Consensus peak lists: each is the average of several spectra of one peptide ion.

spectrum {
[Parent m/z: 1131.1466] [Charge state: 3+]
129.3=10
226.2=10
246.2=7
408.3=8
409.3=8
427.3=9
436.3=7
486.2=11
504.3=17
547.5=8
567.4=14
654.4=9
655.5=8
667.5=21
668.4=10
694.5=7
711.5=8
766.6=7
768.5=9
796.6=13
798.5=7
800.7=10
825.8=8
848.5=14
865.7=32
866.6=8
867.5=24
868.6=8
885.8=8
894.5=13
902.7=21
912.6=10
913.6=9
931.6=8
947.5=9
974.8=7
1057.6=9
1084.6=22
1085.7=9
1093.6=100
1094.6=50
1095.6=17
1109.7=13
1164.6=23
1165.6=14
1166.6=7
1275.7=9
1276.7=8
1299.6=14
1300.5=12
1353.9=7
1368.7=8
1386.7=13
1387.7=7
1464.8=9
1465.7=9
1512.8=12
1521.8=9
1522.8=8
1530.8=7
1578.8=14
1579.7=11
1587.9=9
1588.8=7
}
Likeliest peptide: IGQHMSGGGSGDSQSGSGPQGGGDQ(deam)APEAEYEEVK
How sure: 0.45
Other candidates: IGQHMSGGGSGDSQSGSGPQ(deam)GGGDQAPEAEYEEVK - 0.45; IGQHMSGGGSGDSQ(deam)SGSGPQGGGDQAPEAEYEEVK - 0.05
Localization is not certain.
Assignments (top candidate): y2 +VK (246.2), y4 +EE (504.3), y5 +Y (667.5), y6 +E (796.6), y7 +A (867.5), y9 +PE (1093.6), y9++ (547.5), y10 +A (1164.6), y13 +GDQ(deam) (1465.7), y15 +GG (1579.7), y18++ +GPQ (931.6), b4 (436.3), b5 +M (567.4), b6 +S (654.4), b7 +G (711.5), b8 +G (768.5), b10 +GS (912.6), b12 +GD (1084.6), b14 +SQ (1299.6), b15 +S (1386.7), b17 +GS (1530.8), b18 +G (1587.9), b15-H2O (1368.7), a4 (408.3), y5 M+1 (668.4), y7 M+1 (868.6), b12 M+1 (1085.7), y9 M+1 (1094.6), y10 M+1 (1165.6), b14 M+1 (1300.5), b15 M+1 (1387.7), b18 M+1 (1588.8)

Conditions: The sample is from Zea mays. The fragmentation method was HCD. MS2 resolution: low (0.5 m/z tolerance).